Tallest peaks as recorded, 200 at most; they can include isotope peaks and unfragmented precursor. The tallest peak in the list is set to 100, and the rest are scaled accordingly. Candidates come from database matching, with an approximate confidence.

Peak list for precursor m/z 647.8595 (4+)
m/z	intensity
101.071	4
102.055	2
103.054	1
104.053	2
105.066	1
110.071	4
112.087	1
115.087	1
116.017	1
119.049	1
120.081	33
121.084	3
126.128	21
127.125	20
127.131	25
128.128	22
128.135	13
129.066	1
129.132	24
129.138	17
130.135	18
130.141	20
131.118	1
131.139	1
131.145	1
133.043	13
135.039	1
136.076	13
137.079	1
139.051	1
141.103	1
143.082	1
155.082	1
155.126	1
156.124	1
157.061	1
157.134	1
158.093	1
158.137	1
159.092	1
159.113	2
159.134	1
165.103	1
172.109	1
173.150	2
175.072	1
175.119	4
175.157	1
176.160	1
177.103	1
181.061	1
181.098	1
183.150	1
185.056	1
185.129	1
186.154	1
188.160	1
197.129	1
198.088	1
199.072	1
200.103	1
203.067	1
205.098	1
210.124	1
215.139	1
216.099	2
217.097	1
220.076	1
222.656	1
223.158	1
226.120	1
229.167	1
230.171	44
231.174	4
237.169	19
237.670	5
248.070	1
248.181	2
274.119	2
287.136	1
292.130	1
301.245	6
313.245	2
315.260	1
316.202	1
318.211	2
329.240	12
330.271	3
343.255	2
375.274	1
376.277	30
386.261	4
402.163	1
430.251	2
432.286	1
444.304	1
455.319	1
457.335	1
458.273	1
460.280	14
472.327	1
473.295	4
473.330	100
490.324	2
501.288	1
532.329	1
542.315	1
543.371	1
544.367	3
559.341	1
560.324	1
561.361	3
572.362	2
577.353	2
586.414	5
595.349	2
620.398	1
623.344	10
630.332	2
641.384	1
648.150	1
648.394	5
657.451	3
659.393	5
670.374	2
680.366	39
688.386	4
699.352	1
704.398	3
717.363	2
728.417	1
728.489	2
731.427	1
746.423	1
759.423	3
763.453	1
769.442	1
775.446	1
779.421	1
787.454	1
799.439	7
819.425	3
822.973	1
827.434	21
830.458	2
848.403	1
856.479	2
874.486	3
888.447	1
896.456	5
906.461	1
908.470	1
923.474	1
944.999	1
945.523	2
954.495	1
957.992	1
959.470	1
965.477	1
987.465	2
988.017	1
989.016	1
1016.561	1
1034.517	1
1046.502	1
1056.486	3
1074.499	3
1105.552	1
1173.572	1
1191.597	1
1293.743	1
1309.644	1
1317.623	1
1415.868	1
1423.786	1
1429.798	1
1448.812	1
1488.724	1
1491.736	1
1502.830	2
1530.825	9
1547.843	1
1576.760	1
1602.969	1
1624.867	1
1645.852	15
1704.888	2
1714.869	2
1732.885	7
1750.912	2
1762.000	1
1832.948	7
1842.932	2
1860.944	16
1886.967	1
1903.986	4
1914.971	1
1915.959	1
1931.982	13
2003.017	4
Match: (tmt)-VMYGFC(cam)SVK(tmt)DSQAALPK(tmt)
Chance of being right: 99%
Mods: a TMT 6/10/11-plex tag on the N-terminus, carbamidomethylation on C6, a TMT 6/10/11-plex tag on K9 and a TMT 6/10/11-plex tag on K17
Formula: C108[13C]12H193N24[15N]3O31S2
Monoisotopic mass: 2587.4111 Da
Mass error: -0.8 ppm
Intensity explained: 84%
Species: Homo sapiens
Neutral mass: 2587.409 Da
Identified fragments:
376.277  y1
473.330  y2
237.169  y2++
586.414  y3
657.451  y4
728.489  y5
1415.868  y9
1762.000  y12
329.240  b1
460.280  b2
623.344  b3
680.366  b4
827.434  b5
987.465  b6
1074.499  b7
1173.572  b8
1530.825  b9
1645.852  b10
1732.885  b11
1860.944  b12
1931.982  b13
2003.017  b14
455.319  y2-H2O
1056.486  b7-H2O
1714.869  b11-H2O
1842.932  b12-H2O
1914.971  b13-NH3
301.245  a1
432.286  a2
595.349  a3
799.439  a5
959.470  a6
1046.502  a7
1502.830  a9
1704.888  a11
1832.948  a12
1903.986  a13
115.087  int AA-CO
143.082  int AA
157.134  int AL-CO
172.109  int QA-CO
175.072  int DS-CO
177.103  int GF-CO
185.056  int DS-H2O
185.129  int AL
198.088  int SQ-H2O
200.103  int QA
203.067  int DS
205.098  int GF
216.099  int SQ
220.076  int C(cam)S-CO
248.070  int C(cam)S
287.136  int SQA
402.163  int DSQA
457.335  int VK(tmt)
473.295  int K(tmt)D
542.315  int K(tmt)DS-H2O
544.367  int SVK(tmt)
560.324  int K(tmt)DS
572.362  int VK(tmt)D
659.393  int SVK(tmt)D
688.386  int K(tmt)DSQ
704.398  int C(cam)SVK(tmt)
101.071  imm Q
104.053  imm M
120.081  imm F
133.043  imm C(cam)
136.076  imm Y
230.171  tag ion
126.128  reporter ion
127.125  reporter ion
127.131  reporter ion
128.128  reporter ion
128.135  reporter ion
129.132  reporter ion
129.138  reporter ion
130.135  reporter ion
130.141  reporter ion
131.139  reporter ion
131.145  reporter ion
121.084  imm F isotope
137.079  imm Y isotope
231.174  tag ion isotope
237.670  y2++ isotope
1915.959  b13-NH3 isotope

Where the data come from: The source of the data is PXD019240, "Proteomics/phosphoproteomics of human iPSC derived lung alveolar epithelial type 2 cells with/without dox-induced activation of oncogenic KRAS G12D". The sample was taken from Homo sapiens. The sample: strain: iPSC line with NKX2-1 GFP and SFTPC tdTomato reporters; material: iPSC-derived alveolar epithelial type 2 cells; genotype: doxycycline-inducible KRAS G12D in AAVS1; extract: whole proteome; tmt mix: doxycycline vs vehicle. Digest: trypsin. The measurements were made on Q Exactive HF-X. Fragments with a clear isotope pattern were recalculated as singly charged ions.